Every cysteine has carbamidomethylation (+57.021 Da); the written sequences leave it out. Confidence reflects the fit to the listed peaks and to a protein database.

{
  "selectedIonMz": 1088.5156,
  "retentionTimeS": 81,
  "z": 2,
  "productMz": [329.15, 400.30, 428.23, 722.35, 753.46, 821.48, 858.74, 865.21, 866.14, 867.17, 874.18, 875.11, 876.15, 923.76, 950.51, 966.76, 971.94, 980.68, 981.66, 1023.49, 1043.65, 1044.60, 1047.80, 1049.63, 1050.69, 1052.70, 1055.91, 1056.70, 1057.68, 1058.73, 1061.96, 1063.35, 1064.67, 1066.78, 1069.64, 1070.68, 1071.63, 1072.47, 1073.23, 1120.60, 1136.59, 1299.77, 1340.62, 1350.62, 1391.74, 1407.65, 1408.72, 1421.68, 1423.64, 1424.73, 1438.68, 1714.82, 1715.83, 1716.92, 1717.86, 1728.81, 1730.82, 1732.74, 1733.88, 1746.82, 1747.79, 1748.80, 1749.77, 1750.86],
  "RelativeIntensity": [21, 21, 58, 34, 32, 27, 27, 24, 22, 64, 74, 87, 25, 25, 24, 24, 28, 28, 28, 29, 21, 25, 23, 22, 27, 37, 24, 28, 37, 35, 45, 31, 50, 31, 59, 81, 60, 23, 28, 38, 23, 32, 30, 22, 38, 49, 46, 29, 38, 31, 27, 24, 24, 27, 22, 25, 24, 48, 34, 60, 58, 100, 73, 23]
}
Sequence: DVNVPDIGGDEVEVTEMMVK 0.90
Modifications: none
Theoretical neutral mass: 2175.0075 Da
Mass error: +4.2 ppm
Intensity explained: 24%
Bonds covered: 5 of 19
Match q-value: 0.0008
Measured neutral mass: 2175.017 Da
Fragment annotation:
329.15: b3
400.30: a4
428.23: b4
753.46: b7
875.11: y16^2
981.66: y18^2
1421.68: b14-NH3
1423.64: y13
1424.73: y13 isotope
1438.68: b14
1730.82: y16-H2O
1748.80: y16
1749.77: y16 isotope

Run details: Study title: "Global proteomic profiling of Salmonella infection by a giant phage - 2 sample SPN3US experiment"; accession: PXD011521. Protein digestion was performed with trypsin. Data were collected on LTQ Orbitrap Velos. Fragment m/z values are accurate only to about 0.5.